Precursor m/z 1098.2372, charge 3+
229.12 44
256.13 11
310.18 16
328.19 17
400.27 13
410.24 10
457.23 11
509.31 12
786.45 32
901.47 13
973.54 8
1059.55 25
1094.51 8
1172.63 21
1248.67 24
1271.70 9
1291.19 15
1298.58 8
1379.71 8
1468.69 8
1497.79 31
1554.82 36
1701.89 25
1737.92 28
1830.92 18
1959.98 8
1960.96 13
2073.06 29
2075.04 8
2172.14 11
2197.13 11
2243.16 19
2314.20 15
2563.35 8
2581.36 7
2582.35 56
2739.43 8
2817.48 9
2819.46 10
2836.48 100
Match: EVVEPGTPGLAAVIEEFGPEVLSADGTLDRPK
Match confidence: 99%
Mods: none
Formula: C146H234N36O50
Bonds covered: 20 of 31
Species: Streptomyces rimosus
Observed mass: 3291.690 Da
Order taken from the database: E1-V2, G6-T7, P8-L10, P19-E20, S23-A24, G26-D29, R30-K32
Labelled peaks:
229.12 44 b2
256.13 11 internal-PGT
310.18 16 b3-H2O
328.19 17 b3
400.27 13 y3
410.24 10 internal-PGLAA
457.23 11 b4
509.31 12 internal-PGLAAV
786.45 32 y7
901.47 13 y8
973.54 8 ?
1059.55 25 y10
1094.51 8 ?
1172.63 21 y11
1248.67 24 ?
1271.70 9 y12
1291.19 15 y25++
1298.58 8 ?
1379.71 8 ?
1468.69 8 ?
1497.79 31 y14
1554.82 36 y15
1701.89 25 y16
1737.92 28 ?
1830.92 18 y17
1959.98 8 y18
1960.96 13 ?
2073.06 29 y19
2075.04 8 ?
2172.14 11 y20
2197.13 11 ?
2243.16 19 y21
2314.20 15 y22
2563.35 8 y25-H2O
2581.36 7 y25
2582.35 56 ?
2739.43 8 y27
2817.48 9 ?
2819.46 10 y28-NH3
2836.48 100 y28

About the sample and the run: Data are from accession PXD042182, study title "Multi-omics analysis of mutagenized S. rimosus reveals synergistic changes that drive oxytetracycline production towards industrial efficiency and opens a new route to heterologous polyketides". Sample from Streptomyces rimosus subsp. rimosus. Sample conditions: material: cells. Digested with trypsin. Instrument | Q Exactive HF. The software merged each recognised isotope cluster into one peak at charge 1.